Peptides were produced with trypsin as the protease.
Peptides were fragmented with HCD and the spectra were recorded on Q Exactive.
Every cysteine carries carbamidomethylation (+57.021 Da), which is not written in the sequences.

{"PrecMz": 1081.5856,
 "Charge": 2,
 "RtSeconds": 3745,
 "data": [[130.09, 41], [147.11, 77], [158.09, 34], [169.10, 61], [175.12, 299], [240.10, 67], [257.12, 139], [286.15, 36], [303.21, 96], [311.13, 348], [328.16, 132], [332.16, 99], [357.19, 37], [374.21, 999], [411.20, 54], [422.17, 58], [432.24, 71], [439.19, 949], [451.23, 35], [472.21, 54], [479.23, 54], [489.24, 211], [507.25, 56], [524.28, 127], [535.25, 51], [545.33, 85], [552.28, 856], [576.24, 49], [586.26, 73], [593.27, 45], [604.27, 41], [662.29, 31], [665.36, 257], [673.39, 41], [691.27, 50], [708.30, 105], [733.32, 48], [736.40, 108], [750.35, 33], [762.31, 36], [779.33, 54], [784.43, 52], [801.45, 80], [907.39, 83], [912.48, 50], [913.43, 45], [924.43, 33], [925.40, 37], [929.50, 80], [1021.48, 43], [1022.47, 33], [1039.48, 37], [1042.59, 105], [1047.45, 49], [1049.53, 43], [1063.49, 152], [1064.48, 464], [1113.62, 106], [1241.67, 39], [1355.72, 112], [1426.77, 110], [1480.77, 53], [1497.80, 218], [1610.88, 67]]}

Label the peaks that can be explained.
147.11 is y1 | 303.21 is y3 | 432.24 is y4 | 545.33 is y5 | 673.39 is y6 | 801.45 is y7 | 929.50 is y8 | 1042.59 is y9 | 1113.62 is y10 | 1241.67 is y11 | 1355.72 is y12 | 1426.77 is y13 | 1497.80 is y14 | 1610.88 is y15 | 311.13 is b3 | 439.19 is b4 | 552.28 is b5 | 665.36 is b6 | 736.40 is b7 | 1049.53 is b10 | 130.09 is y1-NH3 | 784.43 is y7-NH3 | 912.48 is y8-NH3 | 1480.77 is y14-NH3 | 422.17 is b4-NH3 | 535.25 is b5-NH3 | 411.20 is a4 | 524.28 is a5 | 257.12 is internal-QQ | 328.16 is internal-AQQ

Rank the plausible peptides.
(-17.03)-QAQQLIAANQALQQQLEGVK
Reliability: 0.99
Competing matches: -

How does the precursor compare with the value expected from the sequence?
Against the calculated m/z of 1081.5818, the error is +3.5 ppm.

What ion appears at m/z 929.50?
m/z 929.50 corresponds to y8, i.e. the last 8 residues (QQQLEGVK), charge 1+.

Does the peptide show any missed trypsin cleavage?
No.